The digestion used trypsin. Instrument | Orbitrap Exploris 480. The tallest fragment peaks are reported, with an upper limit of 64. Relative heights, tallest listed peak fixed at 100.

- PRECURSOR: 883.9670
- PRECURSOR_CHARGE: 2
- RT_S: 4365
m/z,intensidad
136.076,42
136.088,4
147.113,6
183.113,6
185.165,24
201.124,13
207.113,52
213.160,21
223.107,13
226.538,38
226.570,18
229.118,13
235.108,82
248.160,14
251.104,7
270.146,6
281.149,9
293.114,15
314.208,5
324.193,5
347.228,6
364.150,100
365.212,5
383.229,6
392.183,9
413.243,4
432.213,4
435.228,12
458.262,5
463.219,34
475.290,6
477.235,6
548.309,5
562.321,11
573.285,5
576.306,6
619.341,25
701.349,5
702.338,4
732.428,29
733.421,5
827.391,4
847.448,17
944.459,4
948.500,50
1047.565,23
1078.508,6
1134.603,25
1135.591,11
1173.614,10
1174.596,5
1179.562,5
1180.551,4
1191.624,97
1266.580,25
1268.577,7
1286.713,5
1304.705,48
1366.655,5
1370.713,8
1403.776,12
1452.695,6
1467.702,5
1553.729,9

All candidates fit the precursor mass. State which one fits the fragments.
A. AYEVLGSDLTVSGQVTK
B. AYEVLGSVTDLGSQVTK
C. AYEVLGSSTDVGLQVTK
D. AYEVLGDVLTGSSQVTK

It is B, AYEVLGSVTDLGSQVTK.

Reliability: very likely
Ions assigned: y1 (147.113) | y2 (248.160) | y3 (347.228) | y4 (475.290) | y5 (562.321) | y6 (619.341) | y7 (732.428) | y8 (847.448) | y9 (948.500) | y10 (1047.565) | y11 (1134.603) | y12 (1191.624) | y13 (1304.705) | y14 (1403.776) | b2 (235.108) | b3 (364.150) | b4 (463.219) | b5 (576.306) | y4-NH3 (458.262) | y12-H2O (1173.614) | y12-NH3 (1174.596) | b7-H2O (702.338) | a2 (207.113) | a5 (548.309) | internal-VT-H2O (183.113) | internal-VL-CO (185.165) | internal-VT (201.124) | internal-VL (213.160) | internal-EV (229.118) | internal-YE (293.114) | internal-YEV (392.183) | imm Y (136.076)